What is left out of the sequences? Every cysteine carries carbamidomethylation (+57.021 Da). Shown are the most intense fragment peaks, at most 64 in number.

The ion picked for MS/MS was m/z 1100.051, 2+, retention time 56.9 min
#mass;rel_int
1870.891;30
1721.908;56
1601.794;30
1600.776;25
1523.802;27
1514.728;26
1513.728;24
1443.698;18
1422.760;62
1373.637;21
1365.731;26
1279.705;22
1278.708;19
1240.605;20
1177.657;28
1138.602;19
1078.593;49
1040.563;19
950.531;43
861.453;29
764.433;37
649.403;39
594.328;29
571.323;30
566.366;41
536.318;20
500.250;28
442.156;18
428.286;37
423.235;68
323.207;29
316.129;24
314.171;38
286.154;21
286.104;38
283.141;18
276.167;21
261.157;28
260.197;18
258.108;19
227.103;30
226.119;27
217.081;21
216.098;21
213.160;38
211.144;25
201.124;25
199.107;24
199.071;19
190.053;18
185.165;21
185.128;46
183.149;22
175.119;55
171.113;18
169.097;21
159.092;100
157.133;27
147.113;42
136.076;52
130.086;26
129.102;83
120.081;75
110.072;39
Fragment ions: y(1) at 175.119; y(2) at 276.167; y(3) at 423.235; y(4) at 536.318; y(5) at 649.403; y(6) at 764.433; y(8) at 950.531; y(9) at 1078.593; y(10) at 1177.657; y(11) at 1278.708; y(12) at 1365.731; y(13) at 1422.760; y(14) at 1523.802; y(16) at 1721.908; y(16)++ at 861.453; b(2) at 217.081; b(2)-H2O at 199.071; b(3)-H2O at 286.104; Imm-F at 120.081; y(11) isotope at 1279.705
Match: DTSSSPTTGSTVQSVDLIFTR (probable, 90%)
Monoisotopic mass: 2198.0703 Da; Intensity explained: 36%; Bond coverage: 15 of 20; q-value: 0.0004; Precursor neutral mass: 2198.087 Da; Order not fixed by the main ion series: D1-T2, P6-T7, S14-V15

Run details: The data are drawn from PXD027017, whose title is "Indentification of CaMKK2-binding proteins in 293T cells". The sample originates from Homo sapiens. Flag immunoprecipitation from 293T cells overexpressing Flag-EV or Flag-CaMKK2; SDS-PAGE separation, in-gel digestion, peptide extraction; LC-MS/MS on Q Exactive; Proteome Discoverer 2.1. Experimental condition: strain: HEK293T; material: cells; genotype: overexpression of Flag-CaMKK2; treatment: pull-down with bait Flag-CaMKK2; extract: anti-Flag immunoprecipitate. Enzyme used for proteolysis: trypsin. MS instrument: Q Exactive | fragmentation: HCD.